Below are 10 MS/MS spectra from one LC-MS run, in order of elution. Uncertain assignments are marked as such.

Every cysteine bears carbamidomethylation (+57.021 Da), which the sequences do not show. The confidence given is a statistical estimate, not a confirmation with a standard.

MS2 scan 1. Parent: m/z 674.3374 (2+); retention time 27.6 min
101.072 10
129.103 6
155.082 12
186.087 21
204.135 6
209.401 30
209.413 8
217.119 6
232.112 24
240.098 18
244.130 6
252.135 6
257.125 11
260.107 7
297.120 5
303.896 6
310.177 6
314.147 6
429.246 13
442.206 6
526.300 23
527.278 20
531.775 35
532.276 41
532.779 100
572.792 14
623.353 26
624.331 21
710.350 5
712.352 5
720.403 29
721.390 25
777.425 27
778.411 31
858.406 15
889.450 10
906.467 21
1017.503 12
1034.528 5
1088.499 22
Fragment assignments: imm. Q at 101.072; y1-H2O at 129.103; b2 at 186.087; y2 at 204.135; internal GPP at 252.135; b3-NH3 at 297.120; b3 at 314.147; y4 at 429.246; b4 at 442.206; y5 at 526.300; y6 at 623.353; y7 at 720.403; y8 at 777.425; y9-NH3 at 889.450; y9 at 906.467; y10-NH3 at 1017.503; y10 at 1034.528
Sequence: GQQQQ[Deamidated]GPPPPQGK
ID confidence: 95%
Next best: none close
Mods: deamidation on Q5
Intensity explained: 33%
Measured neutral mass: 1346.660 Da
Order not shown by the fragments: G1-Q2, P10-Q11, G12-K13

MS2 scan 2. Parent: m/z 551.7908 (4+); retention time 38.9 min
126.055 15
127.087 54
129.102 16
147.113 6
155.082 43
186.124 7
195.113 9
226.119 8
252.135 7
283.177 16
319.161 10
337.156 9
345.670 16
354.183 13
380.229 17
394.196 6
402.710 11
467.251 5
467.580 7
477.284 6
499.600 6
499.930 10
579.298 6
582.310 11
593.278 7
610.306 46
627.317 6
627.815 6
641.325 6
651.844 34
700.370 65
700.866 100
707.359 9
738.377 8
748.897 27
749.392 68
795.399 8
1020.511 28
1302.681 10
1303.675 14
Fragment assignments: internal GP-CO at 127.087; y1-H2O at 129.102; y1 at 147.113; internal GP at 155.082; internal GK at 186.124; internal PP at 195.113; internal PQ at 226.119; internal GPP at 252.135; internal PGK at 283.177; y3 at 319.161; b7-NH3^2 at 345.670; b7^2 at 354.183; internal PPGK at 380.229; b8-NH3^2 at 394.196; b8^2 at 402.710; y14^3 at 467.251; internal PPPGK at 477.284; y15^3 at 499.600; y15^3+i at 499.930; a6 at 582.310; b6-NH3 at 593.278; b6 at 610.306; y6 at 641.325; y13^2 at 651.844; y14^2 at 700.370; y14^2+i at 700.866; b7 at 707.359; y7 at 738.377; y15^2 at 748.897; y15^2+i at 749.392; y8 at 795.399; y10 at 1020.511; y13 at 1302.681; y13+i at 1303.675
Sequence: GNRPQGPPPPGKPQGPPPQGDK as its M+1 isotope
ID confidence: 90%
Next best: none close
Mods: none
Intensity explained: 94%
Measured neutral mass: 2203.134 Da (M+1 peak)
Order not shown by the fragments: G1-G6, P10-K12, P13-Q14, P17-Q19, G20-D21

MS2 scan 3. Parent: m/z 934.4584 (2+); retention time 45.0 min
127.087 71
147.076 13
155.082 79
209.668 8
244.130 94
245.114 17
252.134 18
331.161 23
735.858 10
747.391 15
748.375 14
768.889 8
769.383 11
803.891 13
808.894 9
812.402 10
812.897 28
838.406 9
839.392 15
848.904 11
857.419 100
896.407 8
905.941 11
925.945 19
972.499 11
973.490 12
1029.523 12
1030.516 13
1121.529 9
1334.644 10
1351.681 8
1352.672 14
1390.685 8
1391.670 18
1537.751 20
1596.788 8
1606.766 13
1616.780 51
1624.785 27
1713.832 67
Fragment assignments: a2 at 127.087; y1 at 147.076; b2 at 155.082; y2 at 244.130; b3 at 252.134; y3 at 331.161; b8 at 747.391; b16^2 at 769.383; b17-H2O^2 at 803.891; y16^2 at 808.894; b17^2 at 812.897; y8 at 839.392; y17-NH3^2 at 848.904; y17^2 at 857.419; y9 at 896.407; y18^2 at 905.941; p-NH3^2 at 925.945; b10 at 972.499; b11 at 1029.523; y11 at 1121.529; y13 at 1334.644; b14 at 1352.672; y14 at 1391.670; b16 at 1537.751; a17 at 1596.788; b17-H2O at 1606.766; y16 at 1616.780; b17 at 1624.785; y17 at 1713.832
Sequence: GPPPQGGRPQGPPQ[Deamidated]GQSPQ
ID confidence: 75%
Next best: GPPPQGGRPQGPPQGQ[Deamidated]SPQ (prob. 20%)
The doubt is over which residue is modified.
Measured neutral mass: 1866.902 Da

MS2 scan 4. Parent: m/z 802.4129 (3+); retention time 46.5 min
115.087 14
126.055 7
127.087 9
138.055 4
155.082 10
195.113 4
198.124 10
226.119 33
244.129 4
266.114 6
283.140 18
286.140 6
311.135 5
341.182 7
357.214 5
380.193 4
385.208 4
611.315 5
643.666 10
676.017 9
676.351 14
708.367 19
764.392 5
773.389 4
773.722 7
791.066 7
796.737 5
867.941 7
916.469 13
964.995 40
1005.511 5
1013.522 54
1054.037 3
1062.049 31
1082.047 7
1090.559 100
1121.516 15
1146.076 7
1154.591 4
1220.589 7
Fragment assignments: internal GP-CO at 127.087; internal GP at 155.082; internal PP at 195.113; a2 at 198.124; b2 at 226.119; y2 at 244.129; b3-NH3 at 266.114; b3 at 283.140; y3 at 341.182; b4 at 380.193; y20^3 at 708.367; p-NH3^3 at 796.737; y16^2 at 867.941; y17^2 at 916.469; y18^2 at 964.995; y9 at 1005.511; y19^2 at 1013.522; y20^2 at 1062.049; y21-NH3^2 at 1082.047; y21^2 at 1090.559; y22-NH3^2 at 1146.076; y22^2 at 1154.591
Sequence: PQGPPPPPQGGRPHRPPQ[Deamidated]GQPPQ
ID confidence: 45%
Next best: PQGPPPPPQGGRPHRPPQGQ[Deamidated]PPQ (prob. 40%); anything else (prob. 15%)
The doubt is over which residue is modified.
Measured neutral mass: 2404.217 Da

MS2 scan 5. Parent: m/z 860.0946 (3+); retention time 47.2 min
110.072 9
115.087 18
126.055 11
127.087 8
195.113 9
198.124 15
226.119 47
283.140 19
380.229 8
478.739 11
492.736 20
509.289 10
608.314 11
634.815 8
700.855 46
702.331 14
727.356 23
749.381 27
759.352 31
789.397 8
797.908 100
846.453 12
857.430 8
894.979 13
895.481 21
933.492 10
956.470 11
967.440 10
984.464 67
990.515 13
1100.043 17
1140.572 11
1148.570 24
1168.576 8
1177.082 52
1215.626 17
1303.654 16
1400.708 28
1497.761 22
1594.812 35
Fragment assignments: imm. H at 110.072; internal PP at 195.113; a2 at 198.124; b2 at 226.119; b3 at 283.140; b10^2 at 492.736; y14^2 at 700.855; y15^2 at 749.381; y16-NH3^2 at 789.397; y16^2 at 797.908; b17^2 at 857.430; a10 at 956.470; b10-NH3 at 967.440; b10 at 984.464; y22^2 at 1100.043; y23^2 at 1148.570; y24-NH3^2 at 1168.576; y24^2 at 1177.082; y13 at 1303.654; y14 at 1400.708; y15 at 1497.761; y16 at 1594.812
Sequence: PQGPPQQGGHPPPPQGRPQGPPQQGG
ID confidence: 90%
Next best: none close
Mods: none
Intensity explained: 70%
Measured neutral mass: 2577.262 Da
Order not shown by the fragments: P1-Q2, P5-H10, P14-R17, P18-G26

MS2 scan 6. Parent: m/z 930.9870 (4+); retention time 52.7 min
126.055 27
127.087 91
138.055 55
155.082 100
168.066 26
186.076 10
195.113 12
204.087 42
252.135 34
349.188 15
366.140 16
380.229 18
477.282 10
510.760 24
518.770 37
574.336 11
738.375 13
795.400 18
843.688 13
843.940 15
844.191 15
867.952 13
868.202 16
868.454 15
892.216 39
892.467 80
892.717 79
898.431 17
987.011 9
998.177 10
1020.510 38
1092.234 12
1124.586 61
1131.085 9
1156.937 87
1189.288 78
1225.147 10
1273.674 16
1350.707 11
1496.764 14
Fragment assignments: a2 at 127.087; b2 at 155.082; internal PP at 195.113; b3 at 252.135; b4 at 349.188; internal PPGK at 380.229; internal PPPGK at 477.282; y10^2 at 510.760; internal PPPPGK at 574.336; y7 at 738.375; y8 at 795.400; y35^4 at 867.952; y35^4+i at 868.202; y35^4+2i at 868.454; y36^4 at 892.216; y36^4+i at 892.467; y36^4+2i at 892.717; y30^3 at 998.177; y10 at 1020.510; y33^3 at 1092.234; y34^3 at 1124.586; y35^3 at 1156.937; y36^3 at 1189.288; b28^2 at 1350.707
Sequence: GPPPPPGKPQGPPQQGGNRPQGPPPPGKPQGPPPQGDK as its M+1 isotope
ID confidence: 60%
Next best: anything else (prob. 40%)
Measured neutral mass: 3719.919 Da (M+1 peak)

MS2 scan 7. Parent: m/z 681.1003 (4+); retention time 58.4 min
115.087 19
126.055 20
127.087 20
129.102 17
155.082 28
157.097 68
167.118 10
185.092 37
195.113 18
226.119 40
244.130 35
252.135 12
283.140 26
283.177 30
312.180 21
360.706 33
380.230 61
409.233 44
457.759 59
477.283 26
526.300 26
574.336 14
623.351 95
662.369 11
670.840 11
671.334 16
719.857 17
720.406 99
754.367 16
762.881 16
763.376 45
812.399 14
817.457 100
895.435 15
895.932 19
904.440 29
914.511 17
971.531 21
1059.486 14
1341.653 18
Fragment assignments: internal PG-CO at 127.087; internal PG at 155.082; a2 at 157.097; internal PP-CO at 167.118; b2 at 185.092; internal PP at 195.113; y2-H2O at 226.119; y2 at 244.130; internal PPG at 252.135; internal PQG at 283.140; internal PGK at 283.177; y6^2 at 312.180; y7^2 at 360.706; internal PPGK at 380.230; y8^2 at 409.233; y9^2 at 457.759; internal PPGKP at 477.283; y5 at 526.300; internal PPPPGK at 574.336; y6 at 623.351; y7 at 720.406; b16-H2O^2 at 754.367; b16^2 at 763.376; y8 at 817.457; b19-H2O^2 at 895.435; b19-NH3^2 at 895.932; b19^2 at 904.440; y9 at 914.511; y10 at 971.531
Sequence: SPPGKPQGPPPQGGN[Deamidated]QPQGPPPPPGKPQ
ID confidence: 20%
Next best: SPPGKPQGPPPQGGNQ[Deamidated]PQGPPPPPGKPQ (prob. 20%); SPPGKPQGPPPQ[Deamidated]GGNQPQGPPPPPGKPQ (prob. 20%); SPPGKPQ[Deamidated]GPPPQGGNQPQGPPPPPGKPQ (prob. 20%); anything else (prob. 20%)
The doubt is over which residue is modified.
Measured neutral mass: 2720.372 Da

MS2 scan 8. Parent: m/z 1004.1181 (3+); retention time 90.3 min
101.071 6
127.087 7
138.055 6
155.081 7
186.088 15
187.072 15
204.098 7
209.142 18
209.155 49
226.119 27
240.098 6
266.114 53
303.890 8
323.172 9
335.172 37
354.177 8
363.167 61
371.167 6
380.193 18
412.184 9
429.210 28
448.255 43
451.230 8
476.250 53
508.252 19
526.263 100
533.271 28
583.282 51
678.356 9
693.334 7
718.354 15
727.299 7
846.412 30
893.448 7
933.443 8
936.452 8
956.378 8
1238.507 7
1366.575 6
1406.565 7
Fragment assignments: imm. Q at 101.071; internal GP-CO at 127.087; internal GP at 155.081; y2-H2O at 186.088; y2-NH3 at 187.072; y2 at 204.098; internal QP at 226.119; b3 at 266.114; internal PPQ at 323.172; a4 at 335.172; internal PQQ at 354.177; b4 at 363.167; internal GGQQ at 371.167; internal QGPP at 380.193; y4-NH3 at 412.184; y4 at 429.210; a5 at 448.255; internal PPQQ at 451.230; b5 at 476.250; internal PQQGP at 508.252; y5 at 526.263; b6 at 533.271; y6 at 583.282; b8 at 718.354; b9 at 846.412; b10 at 933.443; y9 at 936.452
Sequence: [Gln->pyro-Glu]-QGPPLGGQQSQPSAGDGNQDDGPQQGPPQQG
ID confidence: 90%
Next best: none close
Mods: cyclisation to pyroglutamate on the N-terminus
Intensity explained: 82%
Measured neutral mass: 3009.332 Da
Order not shown by the fragments: Q1-P3, G7-Q8, Q11-G22, P23-Q25, P28-Q29, Q30-G31

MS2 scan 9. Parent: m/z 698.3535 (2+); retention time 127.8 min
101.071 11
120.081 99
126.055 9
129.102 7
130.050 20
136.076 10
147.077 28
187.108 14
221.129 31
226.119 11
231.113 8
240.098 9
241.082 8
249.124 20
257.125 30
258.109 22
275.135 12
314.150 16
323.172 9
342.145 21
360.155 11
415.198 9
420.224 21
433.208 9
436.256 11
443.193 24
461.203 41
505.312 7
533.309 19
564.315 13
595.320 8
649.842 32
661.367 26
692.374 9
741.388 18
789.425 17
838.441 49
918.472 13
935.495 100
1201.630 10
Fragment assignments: imm. Q at 101.071; imm. F at 120.081; y1-NH3 at 130.050; y1 at 147.077; internal TF-CO at 221.129; internal PQ at 226.119; internal TF-H2O at 231.113; internal TF at 249.124; y2-H2O at 257.125; y2-NH3 at 258.109; y2 at 275.135; internal PPQ at 323.172; b3-H2O at 342.145; b3 at 360.155; internal PPPQ at 420.224; a4 at 433.208; internal PPQL at 436.256; b4-H2O at 443.193; b4 at 461.203; internal PPPQL at 533.309; internal PPQLQ at 564.315; internal PQLQQ at 595.320; internal PPPQLQ at 661.367; internal PPQLQQ at 692.374; y6 at 741.388; y7 at 838.441; y8-NH3 at 918.472; y8 at 935.495
Sequence: [Gln->pyro-Glu]-QTFTPPPQLQQQ
ID confidence: 99%
Next best: none close
Mods: cyclisation to pyroglutamate on the N-terminus
Intensity explained: 82%
Measured neutral mass: 1394.692 Da
Order not shown by the fragments: Q1-F3, P7-Q10

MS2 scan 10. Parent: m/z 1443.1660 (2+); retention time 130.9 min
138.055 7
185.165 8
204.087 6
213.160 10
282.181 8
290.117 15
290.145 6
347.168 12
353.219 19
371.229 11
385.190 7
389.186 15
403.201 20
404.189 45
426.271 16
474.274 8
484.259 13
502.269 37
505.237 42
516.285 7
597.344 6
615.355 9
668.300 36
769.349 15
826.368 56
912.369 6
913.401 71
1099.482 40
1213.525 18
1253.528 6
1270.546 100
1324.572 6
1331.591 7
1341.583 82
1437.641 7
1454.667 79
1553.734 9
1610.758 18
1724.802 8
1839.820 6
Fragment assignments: a2 at 185.165; b2 at 213.160; b3-H2O at 282.181; internal SAM at 290.117; y2 at 290.145; y3 at 347.168; b4-H2O at 353.219; b4 at 371.229; internal LSAM at 403.201; y4 at 404.189; a5 at 474.274; b5-H2O at 484.259; b5 at 502.269; y5 at 505.237; b6-H2O at 597.344; b6 at 615.355; y6 at 668.300; y7 at 769.349; y8 at 826.368; y9 at 913.401; y10 at 1099.482; y11 at 1213.525; y12-NH3 at 1253.528; y12 at 1270.546; b13 at 1331.591; y13 at 1341.583; y14-NH3 at 1437.641; y14 at 1454.667; y15 at 1553.734; y16 at 1610.758; y17 at 1724.802; y18 at 1839.820
Sequence: VLSAMINSNDDNGVLAGNWSGTYTGGRD as its M+1 isotope
ID confidence: 90%
Next best: none close
Mods: none
Intensity explained: 92%
Measured neutral mass: 2884.317 Da (M+1 peak)
Order not shown by the fragments: V1-L2, S3-A4, N7-D10, R27-D28

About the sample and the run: The sample derives from Homo sapiens. Sample details: material: stimulated saliva; extract: LysC and trypsin digest; method: nano-LC C18 reversed phase, Q Exactive HF, top12 DDA HCD. MS2 fragmentation method: HCD.